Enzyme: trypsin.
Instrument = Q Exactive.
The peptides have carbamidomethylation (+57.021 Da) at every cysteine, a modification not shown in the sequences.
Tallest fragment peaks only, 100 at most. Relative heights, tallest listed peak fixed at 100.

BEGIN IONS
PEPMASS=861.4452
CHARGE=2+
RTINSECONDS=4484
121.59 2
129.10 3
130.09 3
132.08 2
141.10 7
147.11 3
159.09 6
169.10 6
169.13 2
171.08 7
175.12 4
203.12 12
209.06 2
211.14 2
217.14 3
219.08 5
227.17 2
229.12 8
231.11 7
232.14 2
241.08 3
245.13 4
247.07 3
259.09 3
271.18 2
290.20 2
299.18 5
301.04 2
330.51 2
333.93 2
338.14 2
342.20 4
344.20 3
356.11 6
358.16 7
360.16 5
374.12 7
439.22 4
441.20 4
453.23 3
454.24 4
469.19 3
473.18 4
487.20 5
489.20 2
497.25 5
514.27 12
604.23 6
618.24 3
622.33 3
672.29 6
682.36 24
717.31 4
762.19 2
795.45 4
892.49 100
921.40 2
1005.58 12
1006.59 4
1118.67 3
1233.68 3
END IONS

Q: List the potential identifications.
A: MVEEDLLPLPAPGQGR
How sure: 99%

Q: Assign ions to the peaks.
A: 892.49 -> y9 | 682.36 -> y7 | 514.27 -> y5 | 203.12 -> a2 | 1005.58 -> y10 | 229.12 -> internal-VE | 231.11 -> b2 | 141.10 -> internal-PA-28 | 358.16 -> internal-VEE | 374.12 -> internal-EED | 169.10 -> internal-PA | 356.11 -> internal-EED-18 | 604.23 -> b5 | 497.25 -> y5-17 | 487.20 -> internal-EEDL | 360.16 -> b3 | 342.20 -> internal-DLL | 717.31 -> b6 | 175.12 -> y1 | 795.45 -> y8 | 473.18 -> internal-VEED | 1118.67 -> y11 | 1233.68 -> y12 | 259.09 -> internal-EE | 241.08 -> internal-EE-18 | 489.20 -> b4 | 211.14 -> internal-LP | 232.14 -> y2 | 227.17 -> internal-LL

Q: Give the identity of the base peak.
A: The ion at m/z 892.49 is y9, corresponding to the last 9 residues (PLPAPGQGR), charge 1+.

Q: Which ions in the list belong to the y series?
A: y1, y2, y5, y7, y8, y9, y10, y11 and y12.

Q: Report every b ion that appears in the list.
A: b2, b3, b4, b5 and b6.